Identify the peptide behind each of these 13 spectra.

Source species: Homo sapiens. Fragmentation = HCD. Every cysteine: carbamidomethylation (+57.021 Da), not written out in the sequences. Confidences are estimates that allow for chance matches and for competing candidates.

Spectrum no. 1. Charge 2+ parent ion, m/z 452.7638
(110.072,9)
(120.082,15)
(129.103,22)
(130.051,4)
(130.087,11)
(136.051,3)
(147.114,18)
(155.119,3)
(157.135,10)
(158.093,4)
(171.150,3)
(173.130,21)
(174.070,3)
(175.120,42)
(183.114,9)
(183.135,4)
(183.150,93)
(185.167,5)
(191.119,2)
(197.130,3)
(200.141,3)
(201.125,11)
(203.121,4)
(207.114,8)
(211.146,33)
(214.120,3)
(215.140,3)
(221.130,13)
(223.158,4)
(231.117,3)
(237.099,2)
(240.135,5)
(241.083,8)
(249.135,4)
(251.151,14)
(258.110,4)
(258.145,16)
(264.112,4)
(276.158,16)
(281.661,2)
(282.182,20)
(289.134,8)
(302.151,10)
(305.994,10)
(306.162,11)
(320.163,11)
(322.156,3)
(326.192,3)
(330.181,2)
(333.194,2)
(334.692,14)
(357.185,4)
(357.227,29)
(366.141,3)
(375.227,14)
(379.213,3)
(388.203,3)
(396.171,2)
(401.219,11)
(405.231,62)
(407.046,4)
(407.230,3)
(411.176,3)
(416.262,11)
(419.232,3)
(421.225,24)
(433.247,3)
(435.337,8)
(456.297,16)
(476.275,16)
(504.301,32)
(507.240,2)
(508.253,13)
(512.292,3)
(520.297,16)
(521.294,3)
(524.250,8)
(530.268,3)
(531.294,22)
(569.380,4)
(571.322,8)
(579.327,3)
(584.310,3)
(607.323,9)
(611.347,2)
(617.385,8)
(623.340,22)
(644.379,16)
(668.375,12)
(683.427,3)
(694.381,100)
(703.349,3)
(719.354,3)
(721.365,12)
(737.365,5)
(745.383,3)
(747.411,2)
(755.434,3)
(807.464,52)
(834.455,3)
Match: PLAFTVEK
ID confidence: confident, 99%
Modified residues: none | Error: +7.2 ppm | Taxon: Homo sapiens | Measured neutral mass: 903.513 Da
Identified fragments: 120.082 imm. F, 129.103 y1-H2O, 130.087 y1-NH3, 147.114 y1, 183.150 a2, 211.146 b2, 258.145 y2-H2O, 276.158 y2, 282.182 b3, 302.151 AFT-H2O internal, 320.163 AFT internal, 375.227 y3, 419.232 AFTV internal, 433.247 LAFT internal, 476.275 y4, 512.292 b5-H2O, 623.340 y5, 694.381 y6, 807.464 y7

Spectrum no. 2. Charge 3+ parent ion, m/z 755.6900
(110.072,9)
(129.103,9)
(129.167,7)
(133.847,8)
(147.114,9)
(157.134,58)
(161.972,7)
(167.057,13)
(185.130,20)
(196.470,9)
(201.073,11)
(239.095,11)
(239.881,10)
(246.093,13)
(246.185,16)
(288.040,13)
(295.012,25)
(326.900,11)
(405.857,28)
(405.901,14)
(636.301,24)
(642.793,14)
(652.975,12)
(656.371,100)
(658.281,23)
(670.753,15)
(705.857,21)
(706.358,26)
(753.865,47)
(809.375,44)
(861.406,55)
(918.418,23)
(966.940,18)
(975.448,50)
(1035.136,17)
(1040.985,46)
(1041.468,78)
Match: AIMNNSQGDGEHFAHPPSEVK
ID confidence: probable, 90%
Modified residues: none | Error: +8.9 ppm | Taxon: Homo sapiens | Measured neutral mass: 2264.048 Da
Identified fragments: 110.072 imm. H, 129.103 y1-H2O, 147.114 y1, 157.134 a2, 185.130 b2, 246.093 MN internal, 246.185 y2, 656.371 y6, 753.865 y14++, 809.375 y15-NH3++, 861.406 y16++, 918.418 y17++, 966.940 y18-NH3++, 975.448 y18++, 1040.985 y19++

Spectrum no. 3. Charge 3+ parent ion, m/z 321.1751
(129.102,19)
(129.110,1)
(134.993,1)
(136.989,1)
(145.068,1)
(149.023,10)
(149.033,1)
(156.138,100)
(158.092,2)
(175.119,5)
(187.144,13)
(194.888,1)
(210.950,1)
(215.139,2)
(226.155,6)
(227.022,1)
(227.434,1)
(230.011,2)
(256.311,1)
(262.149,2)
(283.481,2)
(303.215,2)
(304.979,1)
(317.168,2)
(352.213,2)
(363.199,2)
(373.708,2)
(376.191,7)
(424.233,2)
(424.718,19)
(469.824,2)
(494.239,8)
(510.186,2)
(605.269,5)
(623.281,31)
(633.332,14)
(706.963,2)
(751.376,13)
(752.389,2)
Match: PLKEMTSR
ID confidence: confident, 98%
Modified residues: none | Error: -2.9 ppm | Taxon: Homo sapiens | Measured neutral mass: 960.503 Da
Identified fragments: 158.092 y1-NH3, 175.119 y1, 262.149 y2, 363.199 y3, 376.191 y6++, 494.239 y4, 605.269 y5-H2O, 623.281 y5, 751.376 y6

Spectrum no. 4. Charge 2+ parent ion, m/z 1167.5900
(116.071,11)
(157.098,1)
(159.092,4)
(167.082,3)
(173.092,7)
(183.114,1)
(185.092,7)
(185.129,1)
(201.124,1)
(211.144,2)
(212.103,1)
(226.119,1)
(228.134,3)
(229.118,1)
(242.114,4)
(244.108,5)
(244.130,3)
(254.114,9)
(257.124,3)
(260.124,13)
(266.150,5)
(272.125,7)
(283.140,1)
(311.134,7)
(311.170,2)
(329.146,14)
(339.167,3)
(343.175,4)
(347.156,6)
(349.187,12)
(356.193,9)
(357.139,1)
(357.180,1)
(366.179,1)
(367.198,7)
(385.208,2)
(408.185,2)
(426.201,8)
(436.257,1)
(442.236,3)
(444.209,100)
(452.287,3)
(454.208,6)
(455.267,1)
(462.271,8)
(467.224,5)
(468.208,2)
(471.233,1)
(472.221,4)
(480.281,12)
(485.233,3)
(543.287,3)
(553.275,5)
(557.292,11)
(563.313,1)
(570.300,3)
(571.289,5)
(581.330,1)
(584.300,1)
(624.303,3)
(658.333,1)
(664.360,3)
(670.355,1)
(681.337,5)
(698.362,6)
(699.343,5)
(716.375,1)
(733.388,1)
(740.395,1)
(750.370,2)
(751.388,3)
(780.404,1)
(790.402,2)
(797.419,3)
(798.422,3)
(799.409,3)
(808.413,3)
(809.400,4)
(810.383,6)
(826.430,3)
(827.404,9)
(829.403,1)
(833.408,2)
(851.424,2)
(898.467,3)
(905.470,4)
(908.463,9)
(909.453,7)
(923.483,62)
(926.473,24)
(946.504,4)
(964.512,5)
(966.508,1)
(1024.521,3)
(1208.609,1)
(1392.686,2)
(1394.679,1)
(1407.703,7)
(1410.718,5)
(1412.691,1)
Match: EVGWVQQVPNATTPPATLPSSGP selected as M+1
ID confidence: probable, 90%
Modified residues: none | Taxon: Homo sapiens | Measured neutral mass: 2333.165 Da (M+1 peak)
Identified fragments: 116.071 y1, 157.098 VG internal, 159.092 imm. W, 167.082 PS-H2O internal, 173.092 y2, 185.092 PS internal, 201.124 a2, 211.144 LP internal, 212.103 PN internal, 228.134 VQ internal, 229.118 b2, 242.114 y3-H2O, 244.108 GW internal, 254.114 PSS-H2O internal, 257.124 QQ internal, 260.124 y3, 266.150 PPA internal, 272.125 PSS internal, 283.140 PNA internal, 311.170 VPN internal, 329.146 y4-H2O, 343.175 VGW internal, 347.156 y4, 356.193 VQQ internal, 367.198 TPPA internal, 385.208 LPSS internal, 426.201 y5-H2O, 444.209 y5, 454.208 b4-H2O, 471.233 GWVQ internal, 472.221 b4, 480.281 PPATL internal, 485.233 PNATT internal, 553.275 b5-H2O, 557.292 y6, 571.289 b5, 681.337 b6-H2O, 699.343 b6, 799.409 a7, 808.413 y9-H2O, 809.400 b7-H2O, 810.383 b7-NH3, 826.430 y9, 827.404 b7, 905.470 y10-H2O, 908.463 b8-H2O, 909.453 b8-NH3, 923.483 y10, 926.473 b8, 1024.521 y11, 1208.609 b11, 1392.686 b13-H2O, 1407.703 y15

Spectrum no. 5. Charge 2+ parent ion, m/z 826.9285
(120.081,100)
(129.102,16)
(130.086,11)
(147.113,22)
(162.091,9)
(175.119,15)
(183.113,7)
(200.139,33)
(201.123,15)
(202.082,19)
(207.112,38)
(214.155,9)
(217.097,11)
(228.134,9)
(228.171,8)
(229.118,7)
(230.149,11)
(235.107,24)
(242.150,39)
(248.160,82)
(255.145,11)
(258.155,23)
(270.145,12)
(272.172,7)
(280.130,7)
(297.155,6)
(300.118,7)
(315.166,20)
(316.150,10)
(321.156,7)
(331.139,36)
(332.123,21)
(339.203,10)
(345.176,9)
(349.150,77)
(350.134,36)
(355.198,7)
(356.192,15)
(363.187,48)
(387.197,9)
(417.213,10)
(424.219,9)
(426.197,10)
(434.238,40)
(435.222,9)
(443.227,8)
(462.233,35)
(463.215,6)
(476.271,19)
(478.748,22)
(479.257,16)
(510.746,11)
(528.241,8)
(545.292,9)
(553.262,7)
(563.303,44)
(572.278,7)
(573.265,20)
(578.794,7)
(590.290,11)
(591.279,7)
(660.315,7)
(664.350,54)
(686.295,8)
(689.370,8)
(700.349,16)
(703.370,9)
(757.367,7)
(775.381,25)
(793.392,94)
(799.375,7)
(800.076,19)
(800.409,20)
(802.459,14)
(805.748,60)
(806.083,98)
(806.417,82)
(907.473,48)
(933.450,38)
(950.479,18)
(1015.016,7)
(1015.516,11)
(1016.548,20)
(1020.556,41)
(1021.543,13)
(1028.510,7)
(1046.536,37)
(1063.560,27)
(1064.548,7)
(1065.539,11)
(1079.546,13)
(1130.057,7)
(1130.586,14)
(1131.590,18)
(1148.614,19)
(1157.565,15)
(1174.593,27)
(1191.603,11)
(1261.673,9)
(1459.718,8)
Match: FSNLQIR[Deamidated]ETSLDTK
ID confidence: confident, 99%
Modified residues: citrullination on R7 | Error: +0.4 ppm | Taxon: Homo sapiens | Measured neutral mass: 1651.842 Da
Identified fragments: 120.081 imm. F, 129.102 y1-H2O, 130.086 y1-NH3, 147.113 y1, 183.113 SL-H2O internal, 200.139 NL-CO internal, 201.123 SL internal, 202.082 SN internal, 207.112 a2, 214.155 LQ-CO internal, 217.097 b2-H2O, 228.134 NL internal, 229.118 LD internal, 230.149 y2-H2O, 235.107 b2, 242.150 LQ internal, 248.160 y2, 297.155 SNL-H2O internal, 315.166 SNL internal, 316.150 SLD internal, 321.156 a3, 331.139 b3-H2O, 332.123 b3-NH3, 345.176 y3-H2O, 349.150 b3, 356.192 NLQ internal, 363.187 y3, 434.238 a4, 443.227 SNLQ internal, 462.233 b4, 476.271 y4, 545.292 y5-H2O, 563.303 y5, 572.278 b5-H2O, 573.265 b5-NH3, 590.290 b5, 664.350 y6, 703.370 b6, 775.381 y7-H2O, 793.392 y7, 933.450 y8-NH3, 950.479 y8, 1046.536 y9-NH3, 1063.560 y9, 1174.593 y10-NH3

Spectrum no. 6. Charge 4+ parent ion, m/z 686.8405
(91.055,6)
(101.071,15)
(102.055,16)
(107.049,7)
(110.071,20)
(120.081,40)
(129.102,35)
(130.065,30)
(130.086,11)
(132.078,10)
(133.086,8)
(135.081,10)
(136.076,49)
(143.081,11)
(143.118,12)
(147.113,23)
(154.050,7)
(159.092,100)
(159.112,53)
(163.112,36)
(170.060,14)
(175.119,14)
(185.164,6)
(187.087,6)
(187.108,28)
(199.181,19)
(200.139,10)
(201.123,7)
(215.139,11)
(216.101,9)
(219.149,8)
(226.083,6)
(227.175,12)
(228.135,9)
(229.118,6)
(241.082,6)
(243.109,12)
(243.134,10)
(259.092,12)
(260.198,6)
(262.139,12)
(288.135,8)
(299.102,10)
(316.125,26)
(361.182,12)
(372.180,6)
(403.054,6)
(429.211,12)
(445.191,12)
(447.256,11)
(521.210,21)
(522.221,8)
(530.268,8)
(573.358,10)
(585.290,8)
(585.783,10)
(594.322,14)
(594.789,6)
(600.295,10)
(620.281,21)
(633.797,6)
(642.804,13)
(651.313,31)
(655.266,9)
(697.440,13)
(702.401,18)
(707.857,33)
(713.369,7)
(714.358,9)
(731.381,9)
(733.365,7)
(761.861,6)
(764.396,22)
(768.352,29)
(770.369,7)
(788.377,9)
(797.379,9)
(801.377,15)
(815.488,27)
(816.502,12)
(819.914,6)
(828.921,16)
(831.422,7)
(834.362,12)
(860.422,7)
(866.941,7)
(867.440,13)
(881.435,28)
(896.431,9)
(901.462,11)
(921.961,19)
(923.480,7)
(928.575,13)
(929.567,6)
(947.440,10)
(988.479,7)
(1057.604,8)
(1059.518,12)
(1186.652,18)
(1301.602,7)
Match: [Acetyl]-M[Oxidation]GGKEDLIWELLNQAQEHFGKDK
ID confidence: confident, 99%
Modified residues: acetylation on the N-terminus and oxidation on M1 | Error: +1.9 ppm | Taxon: Homo sapiens | Measured neutral mass: 2743.333 Da
Identified fragments: 101.071 imm. Q, 102.055 imm. E, 110.071 imm. H, 120.081 imm. F, 129.102 y1-H2O, 130.086 y1-NH3, 147.113 y1, 159.092 imm. W, 187.108 y3-NH3++, 262.139 y2, 429.211 IWE internal, 447.256 y4, 530.268 y9++, 585.290 y10-H2O++, 585.783 y10-NH3++, 594.322 y5, 642.804 y11-NH3++, 651.313 y11++, 707.857 y12++, 713.369 y6-H2O, 714.358 y6-NH3, 731.381 y6, 764.396 y13++, 770.369 b13-H2O++, 819.914 y14-H2O++, 828.921 y14++, 860.422 y7, 921.961 y15++, 988.479 y8, 1059.518 y9, 1301.602 y11

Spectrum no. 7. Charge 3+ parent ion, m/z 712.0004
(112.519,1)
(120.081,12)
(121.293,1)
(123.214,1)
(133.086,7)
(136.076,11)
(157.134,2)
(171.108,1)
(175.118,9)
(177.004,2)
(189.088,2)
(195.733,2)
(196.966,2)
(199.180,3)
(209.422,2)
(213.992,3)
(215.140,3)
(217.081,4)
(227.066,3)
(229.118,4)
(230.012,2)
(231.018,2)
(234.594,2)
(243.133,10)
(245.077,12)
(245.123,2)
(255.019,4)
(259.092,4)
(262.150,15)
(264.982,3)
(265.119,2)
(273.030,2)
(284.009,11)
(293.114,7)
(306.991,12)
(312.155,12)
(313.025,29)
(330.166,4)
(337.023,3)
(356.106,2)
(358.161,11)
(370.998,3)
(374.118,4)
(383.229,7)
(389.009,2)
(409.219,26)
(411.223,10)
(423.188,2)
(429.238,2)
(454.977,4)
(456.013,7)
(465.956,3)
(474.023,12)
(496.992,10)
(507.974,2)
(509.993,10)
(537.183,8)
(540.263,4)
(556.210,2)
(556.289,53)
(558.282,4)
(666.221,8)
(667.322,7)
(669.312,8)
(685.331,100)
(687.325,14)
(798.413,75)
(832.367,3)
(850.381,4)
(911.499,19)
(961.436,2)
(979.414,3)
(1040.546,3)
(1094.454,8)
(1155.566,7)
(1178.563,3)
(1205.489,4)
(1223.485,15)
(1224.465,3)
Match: ESIVEEYEDELIEFFSR
ID confidence: confident, 99%
Modified residues: none | Error: +0.2 ppm | Taxon: Homo sapiens | Measured neutral mass: 2132.979 Da
Identified fragments: 120.081 imm. F, 136.076 imm. Y, 175.118 y1, 189.088 a2, 215.140 EL-CO internal, 217.081 b2, 227.066 ED-H2O internal, 229.118 VE internal, 243.133 EL internal, 245.077 ED internal, 245.123 y2-NH3, 259.092 EE internal, 262.150 y2, 265.119 EY-CO internal, 293.114 EY internal, 312.155 b3-H2O, 330.166 b3, 356.106 EDE-H2O internal, 358.161 VEE internal, 374.118 EDE internal, 409.219 y3, 411.223 b4-H2O, 429.238 b4, 537.183 EYED internal, 540.263 b5-H2O, 556.289 y4, 558.282 b5, 667.322 y5-H2O, 669.312 b6-H2O, 685.331 y5, 687.325 b6, 798.413 y6, 832.367 b7-H2O, 850.381 b7, 911.499 y7, 979.414 b8, 1040.546 y8, 1094.454 b9, 1155.566 y9, 1205.489 b10-H2O, 1223.485 b10

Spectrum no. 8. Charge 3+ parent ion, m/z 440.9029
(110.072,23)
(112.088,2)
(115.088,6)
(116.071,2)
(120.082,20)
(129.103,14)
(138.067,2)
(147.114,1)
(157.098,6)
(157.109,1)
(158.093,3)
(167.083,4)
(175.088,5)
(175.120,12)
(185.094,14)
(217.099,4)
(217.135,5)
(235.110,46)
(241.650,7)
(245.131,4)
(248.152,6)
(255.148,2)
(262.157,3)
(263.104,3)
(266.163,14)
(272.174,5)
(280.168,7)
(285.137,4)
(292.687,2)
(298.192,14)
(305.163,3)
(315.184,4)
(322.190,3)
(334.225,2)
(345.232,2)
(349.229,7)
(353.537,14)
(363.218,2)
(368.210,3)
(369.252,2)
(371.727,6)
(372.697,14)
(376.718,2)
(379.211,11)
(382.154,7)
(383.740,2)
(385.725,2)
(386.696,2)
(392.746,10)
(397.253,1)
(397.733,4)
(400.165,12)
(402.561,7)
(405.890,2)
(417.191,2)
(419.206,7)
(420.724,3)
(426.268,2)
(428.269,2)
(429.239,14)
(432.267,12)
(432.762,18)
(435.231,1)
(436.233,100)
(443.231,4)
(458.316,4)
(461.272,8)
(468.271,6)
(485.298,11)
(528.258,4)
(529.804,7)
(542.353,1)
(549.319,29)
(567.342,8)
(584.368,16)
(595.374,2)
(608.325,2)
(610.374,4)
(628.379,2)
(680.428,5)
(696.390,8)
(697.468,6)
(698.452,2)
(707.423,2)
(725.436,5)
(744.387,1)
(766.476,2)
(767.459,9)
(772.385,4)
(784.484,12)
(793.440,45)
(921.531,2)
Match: DFHKPFLGGFR
ID confidence: confident, 99%
Modified residues: none | Error: +7.1 ppm | Taxon: Homo sapiens | Measured neutral mass: 1319.687 Da
Identified fragments: 110.072 imm. H, 112.088 imm. R-NH3, 120.082 imm. F, 157.109 y1-H2O, 158.093 y1-NH3, 175.120 y1, 217.135 PF-CO internal, 235.110 a2, 245.131 PF internal, 263.104 b2, 266.163 HK internal, 285.137 FH internal, 305.163 y2-NH3, 322.190 y2, 353.537 y9+++, 363.218 HKP internal, 379.211 y3, 382.154 b3-H2O, 386.696 b6++, 400.165 b3, 402.561 y10+++, 419.206 y4-NH3, 435.231 p-NH3+++, 436.233 y4, 461.272 y8++, 528.258 b4, 529.804 y9++, 549.319 y5, 696.390 y6, 744.387 a6, 772.385 b6, 793.440 y7, 921.531 y8

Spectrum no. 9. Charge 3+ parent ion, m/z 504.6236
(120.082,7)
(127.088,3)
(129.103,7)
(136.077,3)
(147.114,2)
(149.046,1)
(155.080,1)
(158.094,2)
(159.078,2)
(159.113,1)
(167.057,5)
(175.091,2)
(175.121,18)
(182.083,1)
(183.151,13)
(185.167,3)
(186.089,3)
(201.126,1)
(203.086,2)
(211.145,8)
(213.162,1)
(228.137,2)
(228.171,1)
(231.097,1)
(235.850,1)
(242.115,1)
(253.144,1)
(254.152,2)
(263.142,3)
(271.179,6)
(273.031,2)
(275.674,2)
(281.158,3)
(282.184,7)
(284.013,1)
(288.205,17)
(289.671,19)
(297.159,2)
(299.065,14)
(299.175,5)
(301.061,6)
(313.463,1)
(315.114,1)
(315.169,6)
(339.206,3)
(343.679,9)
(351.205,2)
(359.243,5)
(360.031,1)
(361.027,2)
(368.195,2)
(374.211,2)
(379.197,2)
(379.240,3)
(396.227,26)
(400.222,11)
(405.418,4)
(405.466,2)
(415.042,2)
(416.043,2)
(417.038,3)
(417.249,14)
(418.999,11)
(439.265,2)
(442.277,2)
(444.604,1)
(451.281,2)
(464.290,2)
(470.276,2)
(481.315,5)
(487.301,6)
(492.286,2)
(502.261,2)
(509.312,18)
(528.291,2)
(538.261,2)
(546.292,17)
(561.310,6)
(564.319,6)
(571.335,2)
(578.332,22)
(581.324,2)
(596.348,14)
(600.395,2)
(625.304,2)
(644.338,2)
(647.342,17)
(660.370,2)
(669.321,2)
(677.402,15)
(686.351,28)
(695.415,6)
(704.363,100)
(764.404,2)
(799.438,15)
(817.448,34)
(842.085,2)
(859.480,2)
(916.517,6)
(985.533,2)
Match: PIANLSVLGTEELR
ID confidence: confident, 99%
Modified residues: none | Error: +8.9 ppm | Taxon: Homo sapiens | Measured neutral mass: 1510.849 Da
Identified fragments: 158.094 y1-NH3, 159.078 GT internal, 175.121 y1, 183.151 a2, 185.167 VL-CO internal, 186.089 AN internal, 201.126 LS internal, 211.145 b2, 213.162 VL internal, 228.137 NL internal, 271.179 y2-NH3, 282.184 b3, 288.205 y2, 299.175 IAN internal, 315.169 y5-H2O++, 343.679 y6-H2O++, 379.197 b4-NH3, 396.227 b4, 400.222 y3-NH3, 417.249 y3, 481.315 a5, 492.286 b5-NH3, 509.312 b5, 546.292 y4, 578.332 b6-H2O, 596.348 b6, 647.342 y5, 677.402 b7-H2O, 686.351 y6-H2O, 695.415 b7, 704.363 y6, 799.438 y7-H2O, 817.448 y7, 916.517 y8, 985.533 y9-H2O

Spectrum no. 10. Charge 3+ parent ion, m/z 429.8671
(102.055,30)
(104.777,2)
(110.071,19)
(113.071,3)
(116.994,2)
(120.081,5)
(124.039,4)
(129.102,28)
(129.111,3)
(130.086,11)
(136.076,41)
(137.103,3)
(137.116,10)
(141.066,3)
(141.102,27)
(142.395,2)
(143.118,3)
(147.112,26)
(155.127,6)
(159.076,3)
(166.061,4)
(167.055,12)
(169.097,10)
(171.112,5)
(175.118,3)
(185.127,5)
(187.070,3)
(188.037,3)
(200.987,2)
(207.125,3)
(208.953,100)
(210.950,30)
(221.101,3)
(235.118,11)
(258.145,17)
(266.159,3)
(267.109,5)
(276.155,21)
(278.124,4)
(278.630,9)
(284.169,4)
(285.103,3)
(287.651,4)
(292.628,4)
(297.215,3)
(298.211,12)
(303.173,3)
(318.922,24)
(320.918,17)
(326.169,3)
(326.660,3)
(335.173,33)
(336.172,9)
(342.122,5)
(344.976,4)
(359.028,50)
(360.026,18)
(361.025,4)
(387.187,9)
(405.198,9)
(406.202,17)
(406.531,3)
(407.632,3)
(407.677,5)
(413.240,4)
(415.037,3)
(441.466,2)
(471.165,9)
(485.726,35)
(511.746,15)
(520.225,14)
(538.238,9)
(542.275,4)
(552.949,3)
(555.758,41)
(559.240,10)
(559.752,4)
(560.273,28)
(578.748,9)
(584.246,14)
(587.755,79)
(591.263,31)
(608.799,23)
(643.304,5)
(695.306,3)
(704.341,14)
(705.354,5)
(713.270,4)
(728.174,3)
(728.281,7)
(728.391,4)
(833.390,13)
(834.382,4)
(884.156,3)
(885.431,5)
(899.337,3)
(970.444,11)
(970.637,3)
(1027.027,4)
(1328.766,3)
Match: LGM[Oxidation]HEIADEEK
ID confidence: confident, 99%
Modified residues: oxidation on M3 | Error: -1.4 ppm | Taxon: Homo sapiens | Measured neutral mass: 1286.579 Da
Identified fragments: 102.055 imm. E, 110.071 imm. H, 129.102 y1-H2O, 130.086 y1-NH3, 143.118 a2, 147.112 y1, 171.112 b2, 258.145 y2-H2O, 276.155 y2, 292.628 b5++, 342.122 GM[Oxidation]H internal, 387.187 y3-H2O, 405.198 y3, 471.165 GM[Oxidation]HE internal, 485.726 y8++, 520.225 y4, 555.758 y10-CH4SO++, 559.240 y9++, 578.748 y10-H2O++, 584.246 b5, 587.755 y10++, 591.263 y5, 704.341 y6, 833.390 y7, 970.444 y8

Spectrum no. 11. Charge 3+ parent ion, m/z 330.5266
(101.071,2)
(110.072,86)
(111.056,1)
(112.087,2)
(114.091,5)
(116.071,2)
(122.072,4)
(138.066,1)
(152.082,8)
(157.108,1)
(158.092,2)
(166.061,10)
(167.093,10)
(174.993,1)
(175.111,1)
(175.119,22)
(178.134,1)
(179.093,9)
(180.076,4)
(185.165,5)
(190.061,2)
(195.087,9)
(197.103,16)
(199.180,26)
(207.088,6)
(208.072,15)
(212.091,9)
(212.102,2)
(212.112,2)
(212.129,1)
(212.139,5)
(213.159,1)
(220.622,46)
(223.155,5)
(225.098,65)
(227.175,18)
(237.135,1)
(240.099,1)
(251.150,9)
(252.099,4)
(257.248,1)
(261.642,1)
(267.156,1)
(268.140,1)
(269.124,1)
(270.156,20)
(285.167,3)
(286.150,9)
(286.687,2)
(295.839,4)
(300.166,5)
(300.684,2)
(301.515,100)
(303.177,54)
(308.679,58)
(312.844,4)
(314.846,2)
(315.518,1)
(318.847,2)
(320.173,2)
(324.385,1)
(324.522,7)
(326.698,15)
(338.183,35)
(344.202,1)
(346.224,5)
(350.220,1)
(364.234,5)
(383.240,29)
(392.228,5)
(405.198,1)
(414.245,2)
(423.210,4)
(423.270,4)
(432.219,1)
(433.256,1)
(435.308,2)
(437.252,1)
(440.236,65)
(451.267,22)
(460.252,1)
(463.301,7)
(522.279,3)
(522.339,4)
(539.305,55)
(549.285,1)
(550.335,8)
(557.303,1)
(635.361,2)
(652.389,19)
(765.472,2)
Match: SHLIVHQR
ID confidence: probable, 85%
Also possible: SHLLVHQR - unlikely, 15%
Modified residues: none | Error: +1.3 ppm | Measured neutral mass: 988.558 Da
Identified fragments for the leading candidate: 101.071 imm. Q, 110.072 imm. H, 112.087 imm. R-NH3, 157.108 y1-H2O, 158.092 y1-NH3, 175.119 y1, 185.165 IV-CO internal, 197.103 a2, 199.180 LI-CO internal, 207.088 b2-H2O, 212.112 y3-NH3++, 213.159 IV internal, 220.622 y3++, 223.155 HL-CO internal, 225.098 b2, 227.175 LI internal, 237.135 VH internal, 251.150 HL internal, 261.642 y4-NH3++, 270.156 y4++, 285.167 y2-H2O, 286.150 y2-NH3, 301.515 y7+++, 303.177 y2, 320.173 b3-H2O, 324.522 p-H2O+++, 326.698 y5++, 338.183 b3, 344.202 b6++, 350.220 IVH internal, 364.234 HLI internal, 383.240 y6++, 423.210 y3-NH3, 423.270 a4, 433.256 b4-H2O, 440.236 y3, 451.267 b4, 463.301 HLIV internal, 522.279 y4-NH3, 522.339 a5, 539.305 y4, 550.335 b5, 635.361 y5-NH3, 652.389 y5, 765.472 y6

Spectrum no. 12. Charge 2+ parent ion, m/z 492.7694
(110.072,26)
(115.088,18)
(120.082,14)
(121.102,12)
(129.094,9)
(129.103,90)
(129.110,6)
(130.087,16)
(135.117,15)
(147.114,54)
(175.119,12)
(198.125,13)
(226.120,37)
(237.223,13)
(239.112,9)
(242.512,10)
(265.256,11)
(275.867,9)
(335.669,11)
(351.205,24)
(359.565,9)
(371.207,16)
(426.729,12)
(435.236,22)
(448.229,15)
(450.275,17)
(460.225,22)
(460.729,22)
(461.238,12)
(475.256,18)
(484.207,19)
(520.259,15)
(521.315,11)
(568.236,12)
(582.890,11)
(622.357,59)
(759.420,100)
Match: PQHTAVGFK
ID confidence: confident, 99%
Modified residues: none | Error: +5.5 ppm | Taxon: Homo sapiens | Measured neutral mass: 983.524 Da
Identified fragments: 110.072 imm. H, 120.082 imm. F, 129.103 y1-H2O, 130.087 y1-NH3, 147.114 y1, 198.125 a2, 226.120 b2, 351.205 y3, 371.207 y7-H2O++, 435.236 y8-H2O++, 450.275 y4, 521.315 y5, 622.357 y6, 759.420 y7

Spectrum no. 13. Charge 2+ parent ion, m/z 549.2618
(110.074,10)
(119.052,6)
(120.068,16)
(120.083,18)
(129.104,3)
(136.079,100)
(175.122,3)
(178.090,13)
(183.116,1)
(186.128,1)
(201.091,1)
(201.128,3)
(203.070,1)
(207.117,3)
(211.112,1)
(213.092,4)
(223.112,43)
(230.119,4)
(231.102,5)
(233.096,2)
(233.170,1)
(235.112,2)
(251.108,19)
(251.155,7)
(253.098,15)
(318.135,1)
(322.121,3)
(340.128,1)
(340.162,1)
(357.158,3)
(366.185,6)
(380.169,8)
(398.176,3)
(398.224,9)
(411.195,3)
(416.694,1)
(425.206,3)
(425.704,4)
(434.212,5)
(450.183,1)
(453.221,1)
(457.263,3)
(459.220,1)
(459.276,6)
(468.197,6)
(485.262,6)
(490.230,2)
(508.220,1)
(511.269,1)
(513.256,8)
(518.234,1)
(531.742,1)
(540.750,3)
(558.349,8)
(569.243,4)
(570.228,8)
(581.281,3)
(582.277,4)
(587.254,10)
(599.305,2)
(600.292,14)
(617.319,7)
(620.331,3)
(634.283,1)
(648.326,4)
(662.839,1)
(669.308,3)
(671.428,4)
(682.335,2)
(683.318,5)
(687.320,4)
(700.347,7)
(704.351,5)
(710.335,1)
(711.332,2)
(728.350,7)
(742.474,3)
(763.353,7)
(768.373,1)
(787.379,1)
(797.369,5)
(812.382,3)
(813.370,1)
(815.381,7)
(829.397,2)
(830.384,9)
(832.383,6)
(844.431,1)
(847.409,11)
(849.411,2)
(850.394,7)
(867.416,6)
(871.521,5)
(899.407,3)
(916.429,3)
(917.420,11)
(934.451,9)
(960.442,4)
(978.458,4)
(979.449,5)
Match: YSFLQNPQT
ID confidence: probable, 85%
Also possible: other - unlikely, 15%
Modified residues: none | Error: -9.0 ppm | Measured neutral mass: 1096.509 Da
Identified fragments: 120.083 imm. F, 136.079 imm. Y, 231.102 y2-NH3, 233.096 b2-H2O, 398.176 b3, 459.220 y4, 540.750 p-NH3++, 682.335 y6-H2O, 683.318 y6-NH3, 700.347 y6, 829.397 y7-H2O, 830.384 y7-NH3, 832.383 b7-H2O, 847.409 y7, 850.394 b7, 916.429 y8-H2O, 917.420 y8-NH3, 934.451 y8, 960.442 b8-H2O, 978.458 b8